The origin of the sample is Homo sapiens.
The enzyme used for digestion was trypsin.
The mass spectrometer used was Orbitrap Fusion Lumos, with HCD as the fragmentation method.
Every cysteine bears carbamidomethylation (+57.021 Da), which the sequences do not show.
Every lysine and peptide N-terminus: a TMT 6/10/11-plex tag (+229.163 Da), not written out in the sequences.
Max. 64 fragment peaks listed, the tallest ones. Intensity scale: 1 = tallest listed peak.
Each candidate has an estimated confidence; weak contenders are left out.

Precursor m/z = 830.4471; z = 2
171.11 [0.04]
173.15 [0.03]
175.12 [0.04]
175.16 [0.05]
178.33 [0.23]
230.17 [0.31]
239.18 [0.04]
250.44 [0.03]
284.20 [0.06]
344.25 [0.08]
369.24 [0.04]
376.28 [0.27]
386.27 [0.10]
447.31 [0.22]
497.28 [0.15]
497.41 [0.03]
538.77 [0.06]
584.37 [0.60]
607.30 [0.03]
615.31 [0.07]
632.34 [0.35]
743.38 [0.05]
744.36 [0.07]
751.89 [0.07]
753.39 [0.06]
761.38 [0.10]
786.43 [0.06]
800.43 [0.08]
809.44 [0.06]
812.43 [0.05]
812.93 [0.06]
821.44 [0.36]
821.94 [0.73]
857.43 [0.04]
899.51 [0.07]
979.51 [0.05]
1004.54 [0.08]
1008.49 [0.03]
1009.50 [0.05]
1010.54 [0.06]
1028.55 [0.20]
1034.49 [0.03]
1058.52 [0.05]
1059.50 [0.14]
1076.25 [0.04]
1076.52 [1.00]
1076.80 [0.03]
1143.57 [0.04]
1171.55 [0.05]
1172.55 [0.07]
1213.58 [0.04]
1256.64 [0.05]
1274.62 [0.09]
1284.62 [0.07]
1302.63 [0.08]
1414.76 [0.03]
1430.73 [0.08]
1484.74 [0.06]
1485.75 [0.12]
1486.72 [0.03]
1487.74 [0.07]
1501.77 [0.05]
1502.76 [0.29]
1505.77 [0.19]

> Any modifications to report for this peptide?
No modification to report.

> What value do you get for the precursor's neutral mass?
First m/z − 1.00728, then × 2: 1658.880 Da.

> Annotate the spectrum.
m/z 230.17: whole tag
m/z 376.28: y_1
m/z 386.27: b_1
m/z 447.31: y_2
m/z 538.77: b_7^2
m/z 584.37: y_3
m/z 607.30: b_8^2
m/z 615.31: b_3-NH3
m/z 632.34: b_3
m/z 761.38: b_4
m/z 786.43: y_5
m/z 821.44: prec-H2O^2
m/z 821.94: prec-NH3^2
m/z 899.51: y_6
m/z 1010.54: y_7-H2O
m/z 1028.55: y_7
m/z 1058.52: b_7-H2O
m/z 1059.50: b_7-NH3
m/z 1076.52: b_7
m/z 1143.57: y_8
m/z 1213.58: b_8
m/z 1274.62: y_9
m/z 1284.62: b_9

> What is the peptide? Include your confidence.
RMDEISDHAK
Estimated probability: 99%

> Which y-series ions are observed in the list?
y1, y2, y3, y5, y6, y7, y8 and y9.

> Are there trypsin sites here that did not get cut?
The count is 1, after R1.

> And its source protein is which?
Eukaryotic translation initiation factor 5 (EIF5, P55010), residues 215 to 224.

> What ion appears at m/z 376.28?
Identity of m/z 376.28: y_1 - the last residue (K), charge 1+.